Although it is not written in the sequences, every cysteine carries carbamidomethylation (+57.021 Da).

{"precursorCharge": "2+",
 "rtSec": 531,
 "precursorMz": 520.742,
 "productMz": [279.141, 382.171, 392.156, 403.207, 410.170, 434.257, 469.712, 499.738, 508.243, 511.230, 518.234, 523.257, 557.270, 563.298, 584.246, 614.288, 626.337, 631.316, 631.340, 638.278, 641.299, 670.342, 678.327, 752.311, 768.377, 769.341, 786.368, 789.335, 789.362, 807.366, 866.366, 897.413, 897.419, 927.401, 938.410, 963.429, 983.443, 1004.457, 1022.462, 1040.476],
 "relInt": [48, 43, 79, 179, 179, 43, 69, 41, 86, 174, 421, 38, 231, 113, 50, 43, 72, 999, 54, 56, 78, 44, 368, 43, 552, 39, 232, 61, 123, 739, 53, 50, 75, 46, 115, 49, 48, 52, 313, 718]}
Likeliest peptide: (ac)-TEHIDNNR
Probability: 0.99
Modifications: acetylation on the N-terminus
Chemical formula: C41H65N15O17
Theoretical neutral mass: 1039.4683 Da
Bonds covered: 7 of 7
Order not fixed by the main ion series: none
Identified fragments: a3 (382.171), b3-H2O (392.156), y3 (403.207), b3 (410.170), y4 (518.234), b4 (523.257), y5-NH3 (614.288), y5 (631.316), b5 (638.278), b6 (752.311), y6 (768.377), b7 (866.366), y7 (897.419), parent (1040.476)

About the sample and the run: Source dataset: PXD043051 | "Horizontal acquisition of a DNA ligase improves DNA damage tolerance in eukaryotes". This sample is of Adineta vaga origin. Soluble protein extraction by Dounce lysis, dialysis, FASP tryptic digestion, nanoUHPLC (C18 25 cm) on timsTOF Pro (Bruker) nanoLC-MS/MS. Conditions of this sample: material: whole animal soluble protein extract. Peptides were produced with trypsin as the protease. What were the spectra measured on? timsTOF Pro.